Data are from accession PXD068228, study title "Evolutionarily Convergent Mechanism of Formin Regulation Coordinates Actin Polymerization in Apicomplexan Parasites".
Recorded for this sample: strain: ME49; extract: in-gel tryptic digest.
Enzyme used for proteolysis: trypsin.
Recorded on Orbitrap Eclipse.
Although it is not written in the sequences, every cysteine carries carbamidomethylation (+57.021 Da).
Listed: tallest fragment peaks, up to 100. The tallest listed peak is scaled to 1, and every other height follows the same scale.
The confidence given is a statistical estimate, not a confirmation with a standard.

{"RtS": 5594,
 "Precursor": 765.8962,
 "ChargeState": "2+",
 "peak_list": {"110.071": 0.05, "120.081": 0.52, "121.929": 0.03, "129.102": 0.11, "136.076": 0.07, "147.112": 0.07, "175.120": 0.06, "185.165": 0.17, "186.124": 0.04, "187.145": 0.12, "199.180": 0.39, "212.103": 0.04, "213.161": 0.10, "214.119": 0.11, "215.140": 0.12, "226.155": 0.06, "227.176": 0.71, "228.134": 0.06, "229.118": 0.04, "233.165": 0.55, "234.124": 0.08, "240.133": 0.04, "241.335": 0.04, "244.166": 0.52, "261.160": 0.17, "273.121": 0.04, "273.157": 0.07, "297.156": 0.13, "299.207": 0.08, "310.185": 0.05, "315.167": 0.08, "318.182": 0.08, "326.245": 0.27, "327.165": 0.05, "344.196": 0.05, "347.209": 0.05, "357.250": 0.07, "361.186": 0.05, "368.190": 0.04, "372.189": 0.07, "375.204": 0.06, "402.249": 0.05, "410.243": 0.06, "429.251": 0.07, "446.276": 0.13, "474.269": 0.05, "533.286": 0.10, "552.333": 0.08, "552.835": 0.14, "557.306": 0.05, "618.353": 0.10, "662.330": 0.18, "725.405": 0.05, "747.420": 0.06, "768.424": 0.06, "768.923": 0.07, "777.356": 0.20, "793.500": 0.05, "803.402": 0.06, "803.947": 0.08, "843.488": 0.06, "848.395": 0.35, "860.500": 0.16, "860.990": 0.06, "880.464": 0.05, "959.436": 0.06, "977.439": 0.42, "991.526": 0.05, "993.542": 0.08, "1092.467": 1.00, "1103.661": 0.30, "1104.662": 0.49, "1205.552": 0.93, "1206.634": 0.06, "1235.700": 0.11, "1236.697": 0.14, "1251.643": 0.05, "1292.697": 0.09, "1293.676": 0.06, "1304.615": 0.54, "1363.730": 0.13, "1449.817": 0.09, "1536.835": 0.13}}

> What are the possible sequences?
LLVLDEADEMLNR, very high

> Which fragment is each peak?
{"1092.467": "y9", "1205.552": "y10", "227.176": "b2", "1304.615": "y11", "977.439": "y8", "199.180": "a2", "848.395": "y7", "326.245": "b3", "777.356": "y6", "662.330": "y5", "185.165": "internal LV-CO", "213.161": "internal LV", "533.286": "y4", "175.120": "y1", "228.134": "internal LN", "959.436": "y8-H2O", "402.249": "y3", "229.118": "internal LD"}
Probably co-isolated: FLGGVTIASGGVMPNVHSVLLPK/3 at m/z 765.10, with y1 147.112, y2 244.166, b2 261.160, b3 318.182, y3 357.250, b4 375.204, b5 474.269, y7 793.500, y10 1103.661